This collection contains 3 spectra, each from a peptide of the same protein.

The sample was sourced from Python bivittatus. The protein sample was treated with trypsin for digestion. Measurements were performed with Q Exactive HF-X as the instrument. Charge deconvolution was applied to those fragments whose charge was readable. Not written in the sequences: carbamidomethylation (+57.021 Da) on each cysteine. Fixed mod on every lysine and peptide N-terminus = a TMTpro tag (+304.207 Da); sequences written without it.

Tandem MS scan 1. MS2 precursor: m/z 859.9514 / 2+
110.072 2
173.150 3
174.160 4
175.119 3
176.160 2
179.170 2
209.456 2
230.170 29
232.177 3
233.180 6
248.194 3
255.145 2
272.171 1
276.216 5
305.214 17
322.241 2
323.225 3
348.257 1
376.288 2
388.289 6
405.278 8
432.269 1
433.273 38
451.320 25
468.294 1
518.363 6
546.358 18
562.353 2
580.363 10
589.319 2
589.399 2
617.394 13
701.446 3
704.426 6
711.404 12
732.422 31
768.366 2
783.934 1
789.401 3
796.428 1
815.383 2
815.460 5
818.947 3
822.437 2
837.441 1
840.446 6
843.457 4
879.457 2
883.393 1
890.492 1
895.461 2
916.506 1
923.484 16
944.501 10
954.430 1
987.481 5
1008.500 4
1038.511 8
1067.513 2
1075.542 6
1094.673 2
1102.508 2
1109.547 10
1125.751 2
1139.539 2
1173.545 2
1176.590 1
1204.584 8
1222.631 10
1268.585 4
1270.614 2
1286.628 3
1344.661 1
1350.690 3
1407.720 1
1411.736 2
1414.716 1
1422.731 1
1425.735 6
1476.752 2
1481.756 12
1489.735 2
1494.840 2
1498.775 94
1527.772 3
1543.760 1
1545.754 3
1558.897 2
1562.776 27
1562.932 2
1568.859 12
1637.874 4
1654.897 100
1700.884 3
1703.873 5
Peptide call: QLADM(ox)EMEK
Probability correct: 0.99
Fragment ions: b1 = 433.273 | b4 = 732.422 | y1 = 451.320 | b2 = 546.358 | tag ion = 305.214 | y5-CH4SO = 923.484 | b3 = 617.394 | y3 = 711.404 | y2 = 580.363 | b6-CH4SO = 944.501 | y8-CH4SO = 1222.631 | y7-CH4SO = 1109.547 | y6-CH4SO = 1038.511 | b8-CH4SO = 1204.584 | a1 = 405.278 | a4 = 704.426 | y4 = 840.446 | b7-CH4SO = 1075.542 | a2 = 518.363 | b5-CH4SO = 815.460 | y5 = 987.481 | b8 = 1268.585 | b6 = 1008.500 | y8 = 1286.628 | y7 = 1173.545 | y4-H2O = 822.437 | b7 = 1139.539 | y6 = 1102.508 | a3 = 589.399 | b5 = 879.457 | y2-H2O = 562.353

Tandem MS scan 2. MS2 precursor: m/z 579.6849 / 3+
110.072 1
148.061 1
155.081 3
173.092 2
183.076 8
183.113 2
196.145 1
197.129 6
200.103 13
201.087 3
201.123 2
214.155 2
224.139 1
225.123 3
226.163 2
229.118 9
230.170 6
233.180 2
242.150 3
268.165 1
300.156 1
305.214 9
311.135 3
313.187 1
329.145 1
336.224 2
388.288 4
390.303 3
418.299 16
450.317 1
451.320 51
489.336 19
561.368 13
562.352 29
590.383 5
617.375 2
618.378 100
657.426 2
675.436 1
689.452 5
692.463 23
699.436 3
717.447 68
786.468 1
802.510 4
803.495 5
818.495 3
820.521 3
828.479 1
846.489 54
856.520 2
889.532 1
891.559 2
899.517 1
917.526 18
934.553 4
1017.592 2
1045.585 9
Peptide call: LAEVEAQLQK
Probability correct: 0.99
Fragment ions: b3 = 618.378 | b4 = 717.447 | b5 = 846.489 | y1 = 451.320 | y2-NH3 = 562.352 | y3 = 692.463 | b2 = 489.336 | b6 = 917.526 | b1 = 418.299 | internal AQ = 200.103 | y2-H2O = 561.368 | b7 = 1045.585 | internal EV = 229.118 | tag ion = 305.214 | internal AE-H2O = 183.076 | y4-NH3 = 803.495 | a3 = 590.383 | a4 = 689.452 | y4-H2O = 802.510 | internal AE = 201.087 | a1 = 390.303 | a5 = 818.495 | internal QL = 242.150 | internal EAQ-H2O = 311.135 | b4-H2O = 699.436 | y4 = 820.521 | internal QL-CO = 214.155 | internal EV-CO = 201.123 | internal AE-CO = 173.092 | y5 = 891.559 | a7 = 1017.592 | y1++ = 226.163 | internal EAQ = 329.145 | b5-H2O = 828.479 | a6 = 889.532 | internal AQL = 313.187 | y3-NH3 = 675.436 | internal AEV = 300.156 | b6-H2O = 899.517

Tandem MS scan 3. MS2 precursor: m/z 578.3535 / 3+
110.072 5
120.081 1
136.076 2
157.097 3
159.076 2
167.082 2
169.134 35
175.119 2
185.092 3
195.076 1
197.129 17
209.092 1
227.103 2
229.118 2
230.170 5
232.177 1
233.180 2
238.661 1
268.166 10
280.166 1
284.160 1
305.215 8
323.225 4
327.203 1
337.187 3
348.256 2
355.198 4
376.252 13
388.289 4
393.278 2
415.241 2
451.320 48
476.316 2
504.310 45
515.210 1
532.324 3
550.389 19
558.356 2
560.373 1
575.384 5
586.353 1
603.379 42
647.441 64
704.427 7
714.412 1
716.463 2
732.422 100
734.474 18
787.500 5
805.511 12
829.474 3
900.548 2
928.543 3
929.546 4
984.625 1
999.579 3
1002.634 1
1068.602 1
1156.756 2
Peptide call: AQVEPVASPVK
Probability correct: 0.99
Fragment ions: b4 = 732.422 | y3 = 647.441 | y1 = 451.320 | b2 = 504.310 | b3 = 603.379 | internal PV-CO = 169.134 | y2 = 550.389 | y4 = 734.474 | internal PV = 197.129 | b1 = 376.252 | y5 = 805.511 | internal PVA = 268.166 | tag ion = 305.215 | a4 = 704.427 | a3 = 575.384 | y5-H2O = 787.500 | internal PVAS = 355.198 | b5 = 829.474 | internal SP-CO = 157.097 | internal SP = 185.092 | b6 = 928.543 | b7 = 999.579 | internal EP = 227.103 | a6 = 900.548 | a2 = 476.316 | internal VE = 229.118 | internal AS = 159.076 | a1 = 348.256 | y4-H2O = 716.463 | internal SP-H2O = 167.082 | b8-H2O = 1068.602 | internal SPV = 284.160 | b3-NH3 = 586.353 | internal EP-H2O = 209.092 | b4-H2O = 714.412

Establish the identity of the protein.
Plectin isoform X1 (LOC103048428, A0A9F3QTW4).